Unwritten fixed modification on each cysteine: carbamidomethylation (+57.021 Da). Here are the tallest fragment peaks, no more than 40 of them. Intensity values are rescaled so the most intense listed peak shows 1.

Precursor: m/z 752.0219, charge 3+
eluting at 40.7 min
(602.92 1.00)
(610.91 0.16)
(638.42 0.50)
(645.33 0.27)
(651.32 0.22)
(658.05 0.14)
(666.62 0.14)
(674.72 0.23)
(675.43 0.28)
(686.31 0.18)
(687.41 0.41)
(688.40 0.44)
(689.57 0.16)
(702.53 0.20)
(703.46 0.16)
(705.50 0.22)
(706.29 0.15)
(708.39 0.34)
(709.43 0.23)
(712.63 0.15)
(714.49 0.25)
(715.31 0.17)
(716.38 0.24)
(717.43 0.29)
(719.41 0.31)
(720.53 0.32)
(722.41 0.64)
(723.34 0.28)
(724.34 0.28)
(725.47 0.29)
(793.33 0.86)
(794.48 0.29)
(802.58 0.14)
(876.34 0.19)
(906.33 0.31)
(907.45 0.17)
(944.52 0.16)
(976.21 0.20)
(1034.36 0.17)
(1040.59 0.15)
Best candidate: AHQLAGNEEAAQQLAAM[+15.9949]EAER, probability 0.90
Molecular formula: C91H148N30O35S
Error: -0.2 ppm
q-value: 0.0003
From protein: Uncharacterized protein (TCDM_07553, V5B9S2)
Taxon: Trypanosoma cruzi
Precursor neutral mass: 2253.044 Da
Order not fixed by the main ion series: A1-E8, E9-Q12, M17-A19
Explained peaks: 610.91 b12 2+, 651.32 y5, 717.43 y13 2+, 722.41 y6, 723.34 y6 isotope, 793.33 y7, 794.48 y7 isotope, 802.58 b16 2+, 906.33 y8, 907.45 y8 isotope, 976.21 b19 2+, 1034.36 y9, 1040.59 b20 2+

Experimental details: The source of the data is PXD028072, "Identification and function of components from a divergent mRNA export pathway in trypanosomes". The sample under study is from Trypanosoma cruzi Dm28c. Experimental condition: strain: Dm28c; genotype: wild type. Proteolytic enzyme: trypsin. Tandem mass spectra were obtained on LTQ Orbitrap XL ETD. Fragments were measured at unit resolution, so match them within 0.5 m/z.